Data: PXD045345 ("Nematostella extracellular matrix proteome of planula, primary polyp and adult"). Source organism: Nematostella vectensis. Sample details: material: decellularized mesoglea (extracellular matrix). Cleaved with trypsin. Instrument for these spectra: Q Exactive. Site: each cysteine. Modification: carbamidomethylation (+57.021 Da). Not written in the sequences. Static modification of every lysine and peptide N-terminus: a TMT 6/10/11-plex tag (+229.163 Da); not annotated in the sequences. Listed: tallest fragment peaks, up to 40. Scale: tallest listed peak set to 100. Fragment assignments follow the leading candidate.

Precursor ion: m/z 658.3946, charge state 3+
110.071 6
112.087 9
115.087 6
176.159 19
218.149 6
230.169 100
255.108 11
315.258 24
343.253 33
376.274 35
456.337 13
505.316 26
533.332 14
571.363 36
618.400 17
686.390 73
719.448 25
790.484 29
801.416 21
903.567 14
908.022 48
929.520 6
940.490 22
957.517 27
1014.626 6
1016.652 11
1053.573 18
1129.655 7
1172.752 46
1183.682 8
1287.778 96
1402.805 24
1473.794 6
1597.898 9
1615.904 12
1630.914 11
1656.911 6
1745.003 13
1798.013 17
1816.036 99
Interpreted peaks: y1 = 376.274, y2 = 505.316, y3 = 618.400, y4 = 719.448, y5 = 790.484, y6 = 903.567, y7 = 1016.652, y8 = 1172.752, y9 = 1287.778, y10 = 1402.805, y12 = 1630.914, b1 = 343.253, b2 = 456.337, b3 = 571.363, b4 = 686.390, b5 = 801.416, b6 = 957.517, b8 = 1183.682, b12 = 1597.898, b6-NH3 = 940.490, b7-NH3 = 1053.573, a1 = 315.258, a6 = 929.520, immonium R-NH3 = 112.087, intact tag = 230.169
Ranked matches: {"ILDDDRIIATLEK": "99%"}
Modified residues: only the fixed ones
Elemental formula: C82[13C]8H155N19[15N]2O27
Calculated mass: 1972.1610 Da
Explained intensity: 73%